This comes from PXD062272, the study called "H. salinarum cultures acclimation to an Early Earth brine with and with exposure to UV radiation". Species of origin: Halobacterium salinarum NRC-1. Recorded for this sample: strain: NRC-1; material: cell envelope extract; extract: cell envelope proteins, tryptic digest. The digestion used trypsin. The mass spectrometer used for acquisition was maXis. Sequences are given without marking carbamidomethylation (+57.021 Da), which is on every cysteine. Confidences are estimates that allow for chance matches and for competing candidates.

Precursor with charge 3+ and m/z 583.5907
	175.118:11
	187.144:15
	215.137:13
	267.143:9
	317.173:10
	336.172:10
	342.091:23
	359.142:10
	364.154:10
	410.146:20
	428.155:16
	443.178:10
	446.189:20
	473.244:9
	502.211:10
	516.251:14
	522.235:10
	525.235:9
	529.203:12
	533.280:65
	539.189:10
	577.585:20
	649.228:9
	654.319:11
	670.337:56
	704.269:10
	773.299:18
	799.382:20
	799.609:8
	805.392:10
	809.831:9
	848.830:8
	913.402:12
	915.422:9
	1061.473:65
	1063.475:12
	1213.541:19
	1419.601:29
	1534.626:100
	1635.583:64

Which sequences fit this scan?
LTDDGWFDEHPNFR (99%)

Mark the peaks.
- y1, 175.12
- y4, 533.28
- y4++, 267.14
- y5, 670.34
- y6, 799.38
- y8, 1061.47
- y11, 1419.60
- y12, 1534.63
- b2, 215.14
- b5, 502.21
- y4-NH3, 516.25
- y8-H2O++, 522.24
- y13-NH3++, 809.83
- a2, 187.14
- p-H2O+++, 577.59
- internal FDEH, 529.20